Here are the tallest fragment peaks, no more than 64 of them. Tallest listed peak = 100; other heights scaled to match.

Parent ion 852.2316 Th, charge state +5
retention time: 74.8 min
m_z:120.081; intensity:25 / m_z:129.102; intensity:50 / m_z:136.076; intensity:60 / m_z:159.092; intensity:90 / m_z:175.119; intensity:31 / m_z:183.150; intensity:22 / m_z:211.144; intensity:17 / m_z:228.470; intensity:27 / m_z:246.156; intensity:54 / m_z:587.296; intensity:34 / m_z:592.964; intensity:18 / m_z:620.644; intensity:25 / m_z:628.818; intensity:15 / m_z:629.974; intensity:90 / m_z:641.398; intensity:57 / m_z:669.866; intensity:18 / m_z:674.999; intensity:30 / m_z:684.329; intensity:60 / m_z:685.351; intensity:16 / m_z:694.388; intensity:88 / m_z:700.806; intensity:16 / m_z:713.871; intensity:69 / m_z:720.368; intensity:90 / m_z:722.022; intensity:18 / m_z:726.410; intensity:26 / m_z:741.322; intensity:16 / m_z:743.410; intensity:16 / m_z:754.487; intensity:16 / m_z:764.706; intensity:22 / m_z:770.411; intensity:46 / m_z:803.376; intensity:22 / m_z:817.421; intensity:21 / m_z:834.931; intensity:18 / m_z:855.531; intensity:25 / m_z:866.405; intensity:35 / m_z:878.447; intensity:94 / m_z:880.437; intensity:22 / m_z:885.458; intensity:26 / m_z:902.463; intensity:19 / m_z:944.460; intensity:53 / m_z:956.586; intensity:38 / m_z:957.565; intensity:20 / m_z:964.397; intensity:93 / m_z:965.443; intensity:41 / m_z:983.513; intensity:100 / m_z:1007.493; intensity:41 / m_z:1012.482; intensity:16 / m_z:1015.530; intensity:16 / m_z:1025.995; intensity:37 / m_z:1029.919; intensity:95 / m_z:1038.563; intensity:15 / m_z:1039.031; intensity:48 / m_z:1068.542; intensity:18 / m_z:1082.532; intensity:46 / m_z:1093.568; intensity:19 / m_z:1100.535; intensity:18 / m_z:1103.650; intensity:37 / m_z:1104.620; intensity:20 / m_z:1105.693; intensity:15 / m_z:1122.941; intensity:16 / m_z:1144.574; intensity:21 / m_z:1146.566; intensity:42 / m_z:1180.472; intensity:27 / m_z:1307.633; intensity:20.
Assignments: y1 +R 175.119 | y5 587.296 | y7 +TD 803.376 | y8 +V 902.463 | y9 +L 1015.530 | y10 +E 1144.574 | y11 +Y 1307.633 | y15(2+) 878.447 | y17(2+) +PL 983.513 | b7 817.421 | b14(2+) 880.437 | b15(2+) +Q 944.460 | b15(3+) 629.974 | b16(2+) +Y 1025.995 | b16(3+) 684.329 | b17(2+) +L 1082.532 | b17(3+) 722.022 | b18(2+) +Q 1146.566 | b18(3+) 764.706 | y18-NH3(2+) 1039.031 | imm(F) 120.081 | imm(Y) 136.076
Top hit: LRVDFADTEHRYQQQYLQPLPLTHYELVTDAFGHR, probability 0.90
Mods: none | Mass error: +0.6 ppm | Explained intensity: 38% | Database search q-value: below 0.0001 | Precursor neutral mass: 4256.122 Da
Apparently also in the isolation window: KQEIEKPVAVSELFTTLPIVQGK [z=3] - y6 641.398 | y7 754.487 | y8 855.531 | y10 1103.650

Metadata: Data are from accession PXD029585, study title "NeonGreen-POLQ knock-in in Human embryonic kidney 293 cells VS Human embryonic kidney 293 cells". Sample species: Homo sapiens. Cleaved with trypsin. Instrument and fragmentation method: Orbitrap Exploris 480, HCD.